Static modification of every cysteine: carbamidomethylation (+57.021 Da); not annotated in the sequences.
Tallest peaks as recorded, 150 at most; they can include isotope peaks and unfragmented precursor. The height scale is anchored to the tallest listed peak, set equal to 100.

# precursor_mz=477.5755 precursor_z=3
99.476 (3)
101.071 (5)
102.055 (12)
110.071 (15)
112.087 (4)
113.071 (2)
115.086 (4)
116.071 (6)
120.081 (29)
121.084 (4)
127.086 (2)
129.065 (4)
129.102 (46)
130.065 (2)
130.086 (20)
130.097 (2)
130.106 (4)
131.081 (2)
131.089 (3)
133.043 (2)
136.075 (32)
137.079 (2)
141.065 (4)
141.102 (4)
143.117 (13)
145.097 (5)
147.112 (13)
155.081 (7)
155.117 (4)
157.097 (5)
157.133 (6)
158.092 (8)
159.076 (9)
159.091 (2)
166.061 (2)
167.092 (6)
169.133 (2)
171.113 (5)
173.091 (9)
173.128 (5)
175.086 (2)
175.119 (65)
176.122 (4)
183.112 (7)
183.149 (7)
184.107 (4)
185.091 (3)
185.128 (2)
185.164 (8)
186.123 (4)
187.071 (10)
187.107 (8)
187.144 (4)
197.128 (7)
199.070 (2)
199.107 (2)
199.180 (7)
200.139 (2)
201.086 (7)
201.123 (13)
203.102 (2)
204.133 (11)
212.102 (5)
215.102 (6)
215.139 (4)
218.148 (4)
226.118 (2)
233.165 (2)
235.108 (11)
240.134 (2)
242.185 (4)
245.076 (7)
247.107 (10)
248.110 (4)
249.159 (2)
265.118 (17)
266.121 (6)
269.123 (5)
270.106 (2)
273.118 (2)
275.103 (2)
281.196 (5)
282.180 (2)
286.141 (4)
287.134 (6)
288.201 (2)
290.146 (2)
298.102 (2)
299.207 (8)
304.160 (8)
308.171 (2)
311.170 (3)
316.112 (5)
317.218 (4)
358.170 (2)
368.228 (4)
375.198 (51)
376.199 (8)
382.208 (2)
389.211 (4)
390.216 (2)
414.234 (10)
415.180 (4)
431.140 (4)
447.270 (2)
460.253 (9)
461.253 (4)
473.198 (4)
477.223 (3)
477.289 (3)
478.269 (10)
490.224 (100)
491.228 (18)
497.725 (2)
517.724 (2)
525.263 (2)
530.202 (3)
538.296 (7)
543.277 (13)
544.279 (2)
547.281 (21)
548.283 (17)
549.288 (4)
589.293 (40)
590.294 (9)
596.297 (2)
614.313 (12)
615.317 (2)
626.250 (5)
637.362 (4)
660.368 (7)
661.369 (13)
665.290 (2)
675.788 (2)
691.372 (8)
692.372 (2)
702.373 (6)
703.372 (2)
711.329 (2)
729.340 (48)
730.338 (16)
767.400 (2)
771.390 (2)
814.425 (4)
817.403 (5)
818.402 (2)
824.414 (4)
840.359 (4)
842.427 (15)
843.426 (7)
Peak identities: 102.055 is Imm-E; 112.087 is Imm-R-NH3; 141.102 is b3-H2O^2; 143.117 is internal AV-CO; 158.092 is y1-NH3; 159.076 is internal AD-CO; 171.113 is internal AV; 173.091 is internal EA-CO; 175.119 is y1; 176.122 is y1+i; 183.112 is b2-NH3; 187.071 is internal AD; 187.107 is internal VD-CO; 199.107 is b4-NH3^2; 200.139 is b2; 201.086 is internal EA; 215.102 is internal VD; 245.076 is internal DE; 281.196 is b3-H2O; 282.180 is b3-NH3; 286.141 is internal AVD; 287.134 is y2-NH3; 298.102 is internal DEA-H2O; 299.207 is b3; 304.160 is y2; 316.112 is internal DEA; 358.170 is y3-NH3; 375.198 is y3; 376.199 is y3+i; 414.234 is b4; 415.180 is internal AVDE; 431.140 is internal DEAD; 473.198 is y4-NH3; 490.224 is y4; 491.228 is y4+i; 525.263 is b5-H2O; 543.277 is b5; 544.279 is b5+i; 589.293 is y5; 590.294 is y5+i; 596.297 is b6-H2O; 614.313 is b6; 615.317 is b6+i; 702.373 is y6; 703.372 is y6+i; 711.329 is b7-H2O; 729.340 is b7; 730.338 is b7+i; 814.425 is a8; 817.403 is y7; 818.402 is y7+i; 824.414 is b8-H2O; 842.427 is b8; 843.426 is b8+i
Sequences that fit:
  KAVDEADLVDAER	0.99
Modified residues: none
Cleavages seen: 11 of 12
Neutral mass: 1429.705 Da

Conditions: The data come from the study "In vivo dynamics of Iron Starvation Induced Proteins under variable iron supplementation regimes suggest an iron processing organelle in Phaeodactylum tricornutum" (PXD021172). The sample comes from Phaeodactylum tricornutum. Digested with trypsin. Instrument | Q Exactive Plus.